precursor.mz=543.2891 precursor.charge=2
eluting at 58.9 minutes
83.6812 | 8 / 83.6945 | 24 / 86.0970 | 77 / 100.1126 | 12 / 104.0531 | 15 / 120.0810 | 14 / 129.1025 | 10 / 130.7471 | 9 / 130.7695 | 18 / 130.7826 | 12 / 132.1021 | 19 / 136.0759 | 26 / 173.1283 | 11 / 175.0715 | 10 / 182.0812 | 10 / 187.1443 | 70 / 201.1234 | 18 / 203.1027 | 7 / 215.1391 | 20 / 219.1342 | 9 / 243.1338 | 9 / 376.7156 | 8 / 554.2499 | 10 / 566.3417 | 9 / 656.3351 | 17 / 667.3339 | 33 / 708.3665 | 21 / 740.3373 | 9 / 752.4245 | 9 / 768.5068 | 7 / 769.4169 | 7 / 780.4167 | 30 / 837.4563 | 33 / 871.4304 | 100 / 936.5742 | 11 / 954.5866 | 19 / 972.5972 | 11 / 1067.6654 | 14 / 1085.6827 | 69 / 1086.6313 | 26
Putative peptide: EMRHLISSL (90%)
Modifications: none
Elemental formula: C46H80N14O14S
Precursor error: -5.8 ppm
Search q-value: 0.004
Observed mass: 1084.564 Da
Residues whose order the peaks leave open: E1-H4
Matched peaks: [(86.0970, "immonium L/I"), (667.3339, "b5"), (780.4167, "b6"), (132.1021, "y1"), (201.1234, "y2-H2O"), (104.0531, "immonium M"), (554.2499, "b4"), (219.1342, "y2"), (752.4245, "a6")]

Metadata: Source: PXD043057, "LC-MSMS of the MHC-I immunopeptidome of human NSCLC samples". Species of origin: Homo sapiens. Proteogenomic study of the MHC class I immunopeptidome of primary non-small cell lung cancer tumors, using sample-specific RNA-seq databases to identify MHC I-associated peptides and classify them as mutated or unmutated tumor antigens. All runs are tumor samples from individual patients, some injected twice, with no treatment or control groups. Conditions of this sample: material: lung tumor tissue; clinical group: non-small cell lung carcinoma; extract: MHC class I immunoprecipitation (W6/32), eluted peptides. These are peptides measured without any protease digest. Mass spectrometer: orbitrap.